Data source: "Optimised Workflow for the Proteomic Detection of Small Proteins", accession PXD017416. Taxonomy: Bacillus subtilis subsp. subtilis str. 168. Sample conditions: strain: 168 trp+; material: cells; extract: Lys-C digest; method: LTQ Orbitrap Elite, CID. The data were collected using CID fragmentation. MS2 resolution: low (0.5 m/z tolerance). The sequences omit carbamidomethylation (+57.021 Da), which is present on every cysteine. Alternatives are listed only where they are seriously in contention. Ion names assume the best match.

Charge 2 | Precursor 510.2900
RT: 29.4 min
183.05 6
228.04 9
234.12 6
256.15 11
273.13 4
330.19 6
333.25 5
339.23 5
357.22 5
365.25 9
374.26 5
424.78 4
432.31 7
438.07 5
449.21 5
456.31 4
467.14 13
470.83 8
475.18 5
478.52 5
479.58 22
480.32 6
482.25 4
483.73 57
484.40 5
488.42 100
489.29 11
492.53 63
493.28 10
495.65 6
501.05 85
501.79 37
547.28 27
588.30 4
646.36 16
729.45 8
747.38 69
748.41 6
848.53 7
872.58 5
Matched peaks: 501.05 = precursor-H2O++, 747.38 = y7, 547.28 = y5, 646.36 = y6, 256.15 = b2-NH3, 365.25 = y7-H2O++, 729.45 = y7-H2O, 432.31 = y4, 848.53 = y8, 234.12 = y2, 748.41 = y7 isotope, 357.22 = b3-NH3, 333.25 = y3, 456.31 = b4-NH3, 273.13 = b2, 588.30 = b5, 424.78 = y8++
Proposed sequence: [Carbamyl]-KTTVDVVSK
Estimated confidence: 80%
Alternatives: K[Carbamyl]TTVDVVSK (10%)
The site of the modification is ambiguous.
Protein: Inosose isomerase (iolI, P42419)
Location: 266-274
Taxon: Bacillus subtilis
Measured neutral mass: 1018.565 Da